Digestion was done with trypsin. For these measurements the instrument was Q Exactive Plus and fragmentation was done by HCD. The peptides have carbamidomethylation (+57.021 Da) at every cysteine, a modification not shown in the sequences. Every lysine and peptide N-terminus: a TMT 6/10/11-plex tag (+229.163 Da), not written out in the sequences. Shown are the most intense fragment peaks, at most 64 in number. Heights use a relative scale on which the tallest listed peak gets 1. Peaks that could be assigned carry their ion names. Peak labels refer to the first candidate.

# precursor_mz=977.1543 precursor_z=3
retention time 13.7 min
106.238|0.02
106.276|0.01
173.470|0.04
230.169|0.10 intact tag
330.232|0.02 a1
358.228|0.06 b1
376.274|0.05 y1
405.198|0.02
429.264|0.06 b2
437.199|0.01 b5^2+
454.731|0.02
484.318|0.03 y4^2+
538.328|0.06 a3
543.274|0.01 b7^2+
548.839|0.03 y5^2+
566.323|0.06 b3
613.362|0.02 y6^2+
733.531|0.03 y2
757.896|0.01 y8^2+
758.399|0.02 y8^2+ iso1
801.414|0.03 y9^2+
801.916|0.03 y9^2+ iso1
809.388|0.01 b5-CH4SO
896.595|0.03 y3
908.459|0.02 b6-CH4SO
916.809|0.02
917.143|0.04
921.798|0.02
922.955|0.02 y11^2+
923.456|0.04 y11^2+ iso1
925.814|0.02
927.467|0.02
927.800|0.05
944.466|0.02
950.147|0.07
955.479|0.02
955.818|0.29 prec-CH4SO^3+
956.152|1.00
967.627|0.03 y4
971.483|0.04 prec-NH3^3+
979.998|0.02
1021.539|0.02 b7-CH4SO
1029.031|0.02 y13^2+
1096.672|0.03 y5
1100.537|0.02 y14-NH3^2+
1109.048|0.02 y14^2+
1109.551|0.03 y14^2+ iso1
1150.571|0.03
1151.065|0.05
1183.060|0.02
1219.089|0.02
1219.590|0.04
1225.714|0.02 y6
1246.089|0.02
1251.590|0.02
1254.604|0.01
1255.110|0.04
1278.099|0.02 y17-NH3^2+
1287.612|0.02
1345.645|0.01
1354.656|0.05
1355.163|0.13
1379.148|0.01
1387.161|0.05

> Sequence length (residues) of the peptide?
A total of 18 residues.

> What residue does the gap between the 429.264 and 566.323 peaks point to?
The gap equals 137.059 and corresponds to histidine (H), which has a residue mass of 137.059.

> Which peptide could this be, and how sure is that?
- QAHM[Oxidation]CVLNESCEEEAYKK: firm, 99%

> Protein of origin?
40S ribosomal protein S12 (CTHT_0070080, G0SHH9, Chaetomium thermophilum), residues 58 to 75.

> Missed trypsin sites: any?
1: after K17.